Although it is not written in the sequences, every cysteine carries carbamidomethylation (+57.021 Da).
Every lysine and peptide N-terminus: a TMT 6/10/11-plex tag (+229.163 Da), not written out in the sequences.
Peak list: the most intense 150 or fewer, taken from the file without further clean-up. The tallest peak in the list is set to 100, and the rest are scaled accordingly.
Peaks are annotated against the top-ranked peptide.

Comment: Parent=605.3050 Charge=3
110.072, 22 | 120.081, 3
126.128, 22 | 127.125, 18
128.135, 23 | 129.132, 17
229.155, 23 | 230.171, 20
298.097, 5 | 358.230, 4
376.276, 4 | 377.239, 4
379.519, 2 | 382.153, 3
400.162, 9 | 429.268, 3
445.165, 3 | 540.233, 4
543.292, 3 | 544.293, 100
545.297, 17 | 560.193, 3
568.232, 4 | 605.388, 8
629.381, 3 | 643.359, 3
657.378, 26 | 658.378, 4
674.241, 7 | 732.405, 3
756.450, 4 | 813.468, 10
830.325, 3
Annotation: 229.16 y2 +PL | 358.23 b2 +AG | 429.27 b3 +A | 544.29 b4 +D | 657.38 b5 +I | 756.45 b6 +V | 813.47 b7 +G | 629.38 a5 | 298.10 int(CH) | 400.16 int(HFD) | 445.17 int(CHF) | 560.19 int(CHFD) | 110.07 H immonium | 120.08 F immonium | 230.17 cleaved tag | 126.13 tag reporter | 127.13 tag reporter | 128.14 tag reporter | 129.13 tag reporter | 545.30 b4 iso1 | 658.38 b5 iso1
Top candidate: AGADIVGVNCHFDPL
Assignment confidence: near certain
Modifications: only the fixed ones | Mass error: -5.5 ppm | Intensity explained: 87% | From protein: Betaine--homocysteine S-methyltransferase 1 (bhmt, Q32LQ4) | Species: Danio rerio

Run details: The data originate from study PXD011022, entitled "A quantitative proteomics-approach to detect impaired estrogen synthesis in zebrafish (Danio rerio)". Taxon: Danio rerio. Enzyme used for proteolysis: trypsin. Data were collected on Q Exactive.